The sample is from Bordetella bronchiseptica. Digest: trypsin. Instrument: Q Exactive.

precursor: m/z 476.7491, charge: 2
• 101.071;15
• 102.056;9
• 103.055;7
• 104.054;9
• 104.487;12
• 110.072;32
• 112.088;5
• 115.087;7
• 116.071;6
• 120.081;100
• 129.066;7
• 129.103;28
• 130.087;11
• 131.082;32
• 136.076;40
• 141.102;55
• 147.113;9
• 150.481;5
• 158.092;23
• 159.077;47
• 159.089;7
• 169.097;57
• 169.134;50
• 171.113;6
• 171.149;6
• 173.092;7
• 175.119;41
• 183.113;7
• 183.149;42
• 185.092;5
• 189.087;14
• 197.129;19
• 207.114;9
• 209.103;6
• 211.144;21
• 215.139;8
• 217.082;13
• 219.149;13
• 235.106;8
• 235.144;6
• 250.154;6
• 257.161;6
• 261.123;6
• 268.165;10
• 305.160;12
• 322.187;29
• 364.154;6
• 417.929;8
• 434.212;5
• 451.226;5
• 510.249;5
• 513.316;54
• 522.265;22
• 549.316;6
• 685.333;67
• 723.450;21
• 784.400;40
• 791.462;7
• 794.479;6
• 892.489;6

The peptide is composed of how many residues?
Residues: 8.

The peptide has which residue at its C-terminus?
Arginine (R).

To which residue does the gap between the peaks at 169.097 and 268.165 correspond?
The spacing comes out at 99.068. That corresponds to valine (V), residue mass 99.068.

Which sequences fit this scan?
APVYAEFR
Certainty: 0.99
Next best: none

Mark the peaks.
  175.119 y1
  322.187 y2
  451.226 y3
  522.265 y4
  685.333 y5
  784.400 y6
  169.097 b2
  268.165 b3
  158.092 y1-NH3
  305.160 y2-NH3
  250.154 b3-H2O
  141.102 a2
  169.134 int PV-CO
  197.129 int PV
  207.114 int YA-CO
  235.106 int YA
  102.056 immonium E
  112.088 immonium R-NH3
  120.081 immonium F
  136.076 immonium Y